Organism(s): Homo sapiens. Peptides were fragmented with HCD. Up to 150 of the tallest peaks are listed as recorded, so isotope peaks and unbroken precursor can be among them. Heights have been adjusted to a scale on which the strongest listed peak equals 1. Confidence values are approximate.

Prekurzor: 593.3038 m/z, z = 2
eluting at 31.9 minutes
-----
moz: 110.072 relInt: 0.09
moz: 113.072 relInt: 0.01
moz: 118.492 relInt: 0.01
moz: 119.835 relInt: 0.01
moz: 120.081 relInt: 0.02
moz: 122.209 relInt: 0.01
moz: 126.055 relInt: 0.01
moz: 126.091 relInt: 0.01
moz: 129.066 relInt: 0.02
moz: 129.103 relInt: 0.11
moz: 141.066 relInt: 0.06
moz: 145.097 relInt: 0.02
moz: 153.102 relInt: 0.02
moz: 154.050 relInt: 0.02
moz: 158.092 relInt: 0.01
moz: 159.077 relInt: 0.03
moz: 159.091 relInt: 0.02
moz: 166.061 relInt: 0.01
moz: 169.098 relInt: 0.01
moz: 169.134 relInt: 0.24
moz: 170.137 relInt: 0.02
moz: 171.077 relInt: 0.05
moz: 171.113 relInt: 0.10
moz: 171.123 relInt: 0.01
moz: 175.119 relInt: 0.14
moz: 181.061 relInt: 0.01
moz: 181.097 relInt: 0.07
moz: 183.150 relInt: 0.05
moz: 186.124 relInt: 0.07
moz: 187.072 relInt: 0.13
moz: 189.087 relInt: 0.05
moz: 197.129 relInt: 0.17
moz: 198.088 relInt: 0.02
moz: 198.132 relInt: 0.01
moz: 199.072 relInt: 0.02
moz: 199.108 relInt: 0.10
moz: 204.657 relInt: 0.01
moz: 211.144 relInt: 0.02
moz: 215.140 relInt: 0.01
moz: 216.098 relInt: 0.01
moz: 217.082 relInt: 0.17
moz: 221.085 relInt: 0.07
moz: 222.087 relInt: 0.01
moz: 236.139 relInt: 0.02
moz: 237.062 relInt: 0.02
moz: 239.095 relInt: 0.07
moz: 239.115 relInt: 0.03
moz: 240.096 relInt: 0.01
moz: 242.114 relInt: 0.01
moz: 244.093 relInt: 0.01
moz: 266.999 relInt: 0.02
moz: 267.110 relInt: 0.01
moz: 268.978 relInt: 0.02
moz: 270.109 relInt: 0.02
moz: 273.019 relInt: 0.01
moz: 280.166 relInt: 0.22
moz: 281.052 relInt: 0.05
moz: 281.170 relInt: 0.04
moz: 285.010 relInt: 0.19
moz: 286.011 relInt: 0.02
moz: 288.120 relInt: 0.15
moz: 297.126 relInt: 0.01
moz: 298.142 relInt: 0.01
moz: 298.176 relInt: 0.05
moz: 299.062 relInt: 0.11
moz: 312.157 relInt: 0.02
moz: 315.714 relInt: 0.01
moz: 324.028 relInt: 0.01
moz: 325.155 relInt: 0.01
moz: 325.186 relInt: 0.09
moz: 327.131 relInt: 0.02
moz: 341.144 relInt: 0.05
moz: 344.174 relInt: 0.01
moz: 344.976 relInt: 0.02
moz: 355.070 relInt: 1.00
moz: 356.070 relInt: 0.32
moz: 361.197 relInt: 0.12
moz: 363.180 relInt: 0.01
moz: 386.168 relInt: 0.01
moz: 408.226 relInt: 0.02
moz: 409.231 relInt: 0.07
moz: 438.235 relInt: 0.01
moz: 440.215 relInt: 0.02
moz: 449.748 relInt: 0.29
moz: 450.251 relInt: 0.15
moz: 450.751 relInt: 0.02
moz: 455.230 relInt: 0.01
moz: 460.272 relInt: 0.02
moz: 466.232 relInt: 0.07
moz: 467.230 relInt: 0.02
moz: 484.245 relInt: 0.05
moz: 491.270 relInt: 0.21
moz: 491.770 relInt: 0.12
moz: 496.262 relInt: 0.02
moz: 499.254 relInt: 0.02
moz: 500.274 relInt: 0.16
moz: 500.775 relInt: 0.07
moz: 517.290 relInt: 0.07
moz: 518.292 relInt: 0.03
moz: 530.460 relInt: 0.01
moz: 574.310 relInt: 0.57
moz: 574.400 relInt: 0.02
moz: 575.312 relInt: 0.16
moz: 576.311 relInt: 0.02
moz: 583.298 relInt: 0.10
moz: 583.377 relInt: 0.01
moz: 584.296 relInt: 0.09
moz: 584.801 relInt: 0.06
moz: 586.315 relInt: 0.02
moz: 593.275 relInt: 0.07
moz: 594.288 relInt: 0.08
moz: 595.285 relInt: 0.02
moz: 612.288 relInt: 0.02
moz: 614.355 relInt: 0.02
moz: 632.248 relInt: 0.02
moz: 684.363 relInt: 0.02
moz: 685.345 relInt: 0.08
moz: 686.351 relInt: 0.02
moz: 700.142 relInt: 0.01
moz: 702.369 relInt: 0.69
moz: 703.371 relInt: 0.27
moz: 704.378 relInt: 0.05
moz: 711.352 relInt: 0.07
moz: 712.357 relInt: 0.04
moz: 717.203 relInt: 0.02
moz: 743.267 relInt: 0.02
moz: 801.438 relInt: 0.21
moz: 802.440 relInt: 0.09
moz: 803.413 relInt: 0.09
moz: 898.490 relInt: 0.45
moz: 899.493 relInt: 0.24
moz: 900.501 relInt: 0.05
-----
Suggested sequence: ADTPVQGGVWR (0.99)
Molecular formula: C52H80N16O16
Theoretical neutral mass: 1184.5938 Da
Precursor error: -0.7 ppm
Bonds covered: 9 of 10
Protein: Diphthine methyltransferase (DPH7, Q9BTV6)
Residues: 277-287
Peaks accounted for:
m/z 702.369: y6
m/z 574.310: y5
m/z 898.490: y8
m/z 449.748: y8++
m/z 703.371: y6 13C
m/z 169.134: int(PV-CO)
m/z 899.493: y8 13C
m/z 280.166: int(TPV-H2O)
m/z 491.270: y9-H2O++
m/z 801.438: y7
m/z 217.082: int(DT)
m/z 197.129: int(PV)
m/z 500.274: y9++
m/z 575.312: y5 13C
m/z 450.251: y8++ 13C
m/z 288.120: b3
m/z 175.119: y1
m/z 187.072: b2
m/z 361.197: y2
m/z 491.770: y9-H2O++ 13C
m/z 171.113: int(TP-CO)
m/z 199.108: int(TP)
m/z 802.440: y7 13C
m/z 325.186: int(PVQ)
m/z 685.345: y6-NH3
m/z 500.775: y9++ 13C
m/z 466.232: b5-H2O
m/z 181.097: int(TP-H2O)
m/z 517.290: y4
m/z 484.245: b5
m/z 189.087: int(DT-CO)
m/z 704.378: y6 13C2
m/z 298.176: int(TPV)
m/z 900.501: y8 13C2
m/z 281.170: int(TPV-H2O) 13C
m/z 518.292: y4 13C
m/z 159.077: a2
m/z 686.351: y6-NH3 13C
m/z 270.109: b3-H2O
m/z 450.751: y8++ 13C2
m/z 199.072: int(DT-H2O)
m/z 467.230: b5-H2O 13C
m/z 170.137: int(PV-CO) 13C
m/z 576.311: y5 13C2
m/z 460.272: y3
m/z 159.091: immonium W
m/z 344.174: y2-NH3
m/z 198.132: int(PV) 13C
m/z 158.092: y1-NH3